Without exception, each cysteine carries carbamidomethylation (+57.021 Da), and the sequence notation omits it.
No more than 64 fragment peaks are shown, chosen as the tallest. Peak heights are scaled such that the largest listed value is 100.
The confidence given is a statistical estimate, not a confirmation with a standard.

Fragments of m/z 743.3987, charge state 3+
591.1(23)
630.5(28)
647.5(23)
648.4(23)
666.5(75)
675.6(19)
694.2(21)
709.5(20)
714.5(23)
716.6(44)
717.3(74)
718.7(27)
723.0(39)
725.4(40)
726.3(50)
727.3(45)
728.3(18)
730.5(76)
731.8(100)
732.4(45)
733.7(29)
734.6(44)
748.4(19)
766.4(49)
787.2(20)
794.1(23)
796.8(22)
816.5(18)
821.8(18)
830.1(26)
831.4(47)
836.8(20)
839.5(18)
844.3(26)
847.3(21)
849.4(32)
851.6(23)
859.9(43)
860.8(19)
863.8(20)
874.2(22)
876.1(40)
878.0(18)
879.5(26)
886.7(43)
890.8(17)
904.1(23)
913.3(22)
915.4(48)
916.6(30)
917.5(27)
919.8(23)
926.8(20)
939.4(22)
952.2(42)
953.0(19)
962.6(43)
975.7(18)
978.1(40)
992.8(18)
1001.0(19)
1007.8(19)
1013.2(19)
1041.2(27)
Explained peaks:
709.5	y7
766.4	y8
879.5	y9
992.8	y10
978.1	y19++
630.5	b6
1007.8	b9
675.6	b13++
962.6	b19++
1013.2	b20++
Peptide: SDAIKDTYLAASLLGFSVATGK
Est. probability: 99%
Modified residues: none | Calculated monoisotopic mass: 2227.1736 Da | Precursor mass error: +0.3 ppm | Matched intensity: 14% | Bond coverage: 9 of 21 | Measured neutral mass: 2227.174 Da

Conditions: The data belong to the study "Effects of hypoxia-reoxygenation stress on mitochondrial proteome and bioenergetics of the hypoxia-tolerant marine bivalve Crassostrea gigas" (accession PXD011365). Sample organism: Magallana gigas. Sample conditions: material: gill mitochondria; extract: phosphoprotein-enriched mitochondrial proteins. Enzyme used for proteolysis: trypsin. Fragment m/z values are accurate only to about 0.5.